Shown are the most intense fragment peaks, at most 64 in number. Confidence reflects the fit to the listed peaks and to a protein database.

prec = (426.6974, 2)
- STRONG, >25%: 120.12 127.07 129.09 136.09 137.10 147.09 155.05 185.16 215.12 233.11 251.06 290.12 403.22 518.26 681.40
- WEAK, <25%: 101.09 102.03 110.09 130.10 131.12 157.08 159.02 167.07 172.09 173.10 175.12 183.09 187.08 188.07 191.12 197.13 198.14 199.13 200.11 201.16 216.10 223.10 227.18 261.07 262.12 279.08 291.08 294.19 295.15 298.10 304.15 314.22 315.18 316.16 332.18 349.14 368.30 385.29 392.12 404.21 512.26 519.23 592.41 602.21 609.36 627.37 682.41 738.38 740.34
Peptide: GNYDAFR[+10.0083] (high, 99%)
Monoisotopic mass: 851.3801 Da; Bonds covered: 5 of 6
Fragment annotation: 185.16 is y1 | 332.18 is y2 | 403.22 is y3 | 518.26 is y4 | 681.40 is y5 | 172.09 is b2 | 314.22 is y2-H2O | 155.05 is b2-NH3 | 120.12 is imm(F) | 136.09 is imm(Y) | 404.21 is y3 13C | 519.23 is y4 13C | 682.41 is y5 13C

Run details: Species: Homo sapiens. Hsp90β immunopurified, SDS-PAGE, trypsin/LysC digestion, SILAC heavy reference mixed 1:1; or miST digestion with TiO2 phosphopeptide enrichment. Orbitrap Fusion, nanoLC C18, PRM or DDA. Instrument for these spectra: Orbitrap Fusion. Expect fragment mass errors of up to 0.5 m/z.